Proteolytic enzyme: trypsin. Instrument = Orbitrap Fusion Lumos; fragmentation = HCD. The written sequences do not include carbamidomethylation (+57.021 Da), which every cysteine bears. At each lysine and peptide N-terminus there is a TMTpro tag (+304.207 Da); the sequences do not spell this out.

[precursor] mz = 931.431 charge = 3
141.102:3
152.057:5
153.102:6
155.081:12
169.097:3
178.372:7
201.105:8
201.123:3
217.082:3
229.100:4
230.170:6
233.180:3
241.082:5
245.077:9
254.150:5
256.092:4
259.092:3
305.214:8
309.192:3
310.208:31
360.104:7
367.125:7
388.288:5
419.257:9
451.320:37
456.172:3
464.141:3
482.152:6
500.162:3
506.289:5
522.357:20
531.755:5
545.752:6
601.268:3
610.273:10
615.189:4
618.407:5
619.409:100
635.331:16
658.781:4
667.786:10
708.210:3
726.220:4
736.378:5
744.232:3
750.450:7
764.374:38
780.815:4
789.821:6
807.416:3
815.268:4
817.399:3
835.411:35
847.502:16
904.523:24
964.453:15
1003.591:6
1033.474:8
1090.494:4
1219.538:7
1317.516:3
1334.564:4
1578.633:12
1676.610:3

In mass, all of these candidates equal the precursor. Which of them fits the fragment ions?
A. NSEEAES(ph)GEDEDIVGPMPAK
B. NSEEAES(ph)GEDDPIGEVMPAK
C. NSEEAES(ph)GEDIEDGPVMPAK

Candidate A.

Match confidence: confident, 99%
Peak identities: [(619.409, "y3"), (764.374, "b4"), (451.320, "y1"), (835.411, "b5"), (310.208, "y3^2"), (904.523, "y6"), (522.357, "y2"), (635.331, "b3"), (847.502, "y5"), (964.453, "b6"), (155.081, "int. GP"), (1578.633, "b12-98"), (419.257, "b1"), (245.077, "int. ED"), (201.105, "int. PM-28"), (1033.474, "b7-98"), (305.214, "tag ion"), (1219.538, "b9-98"), (750.450, "y4"), (360.104, "int. DED"), (1003.591, "y7"), (241.082, "int. EE-18"), (736.378, "a4"), (506.289, "b2"), (254.150, "int. VGP"), (229.100, "int. PM"), (1334.564, "b10-98"), (1090.494, "b8-98"), (807.416, "a5"), (259.092, "int. EE"), (817.399, "b5-18"), (169.097, "int. PA"), (217.082, "int. SE"), (1317.516, "b9"), (141.102, "int. PA-28"), (1676.610, "b12")]